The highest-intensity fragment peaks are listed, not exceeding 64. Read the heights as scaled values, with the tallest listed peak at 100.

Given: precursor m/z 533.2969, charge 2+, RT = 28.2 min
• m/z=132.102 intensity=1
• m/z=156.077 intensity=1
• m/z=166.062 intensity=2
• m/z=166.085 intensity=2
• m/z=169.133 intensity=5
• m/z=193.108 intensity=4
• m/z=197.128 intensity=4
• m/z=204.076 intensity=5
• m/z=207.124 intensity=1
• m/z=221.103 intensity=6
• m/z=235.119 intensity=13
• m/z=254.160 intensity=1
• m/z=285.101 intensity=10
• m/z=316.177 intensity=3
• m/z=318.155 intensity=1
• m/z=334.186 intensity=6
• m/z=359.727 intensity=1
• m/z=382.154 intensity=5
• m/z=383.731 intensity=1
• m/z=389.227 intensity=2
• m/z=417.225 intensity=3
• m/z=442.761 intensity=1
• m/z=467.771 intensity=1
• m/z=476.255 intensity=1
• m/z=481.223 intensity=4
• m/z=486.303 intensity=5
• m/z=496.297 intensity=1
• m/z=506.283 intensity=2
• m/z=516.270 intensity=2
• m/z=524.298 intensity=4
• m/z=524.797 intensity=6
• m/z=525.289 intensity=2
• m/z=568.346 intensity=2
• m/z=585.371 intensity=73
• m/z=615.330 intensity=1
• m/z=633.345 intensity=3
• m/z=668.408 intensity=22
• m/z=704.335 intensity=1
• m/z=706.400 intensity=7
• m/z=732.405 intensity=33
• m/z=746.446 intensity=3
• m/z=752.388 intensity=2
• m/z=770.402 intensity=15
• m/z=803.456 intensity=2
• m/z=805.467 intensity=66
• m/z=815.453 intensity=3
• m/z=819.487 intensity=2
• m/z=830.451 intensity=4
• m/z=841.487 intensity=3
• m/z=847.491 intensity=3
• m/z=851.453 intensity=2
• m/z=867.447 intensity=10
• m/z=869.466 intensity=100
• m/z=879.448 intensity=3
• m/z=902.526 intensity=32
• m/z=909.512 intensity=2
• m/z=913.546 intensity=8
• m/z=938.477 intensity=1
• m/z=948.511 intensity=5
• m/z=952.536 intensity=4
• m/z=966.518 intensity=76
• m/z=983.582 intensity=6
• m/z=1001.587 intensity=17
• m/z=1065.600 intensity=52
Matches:
  VPHM(ox)PTIRV (confidence 0.99)
Elemental formula: C47H80N14O12S
Matched intensity: 65%
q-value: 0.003
From protein: Ubiquitin carboxyl-terminal hydrolase 13 (USP13, Q92995)
Protein's organism: Homo sapiens
Observed mass: 1064.579 Da
Residues whose order the peaks leave open: P5-R8
Peak assignments: 169.13 (a2), 197.13 (b2), 207.12 (internal PH-CO), 235.12 (internal PH), 285.10 (internal HM(ox)), 316.18 (b3-H2O), 334.19 (b3), 382.15 (internal PHM(ox)), 417.23 (b4-CH4SO), 481.22 (b4), 568.35 (y5-NH3), 585.37 (y5), 668.41 (y6-CH4SO), 732.41 (y6), 805.47 (y7-CH4SO), 851.45 (y7-H2O), 869.47 (y7), 948.51 (b8), 966.52 (y8)

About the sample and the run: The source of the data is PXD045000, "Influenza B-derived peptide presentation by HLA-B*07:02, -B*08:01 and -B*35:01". Material from Homo sapiens was analysed. Conditions of this sample: strain: C1R.B*07:02; material: B-lymphoblastoid cells; genotype: transfected with HLA-B*07:02; treatment: uninfected; extract: HLA class I peptides immunopurified with W6/32 antibody; fraction: pool 1. Proteolytic digestion was not part of the sample preparation. The instrument used was Q Exactive.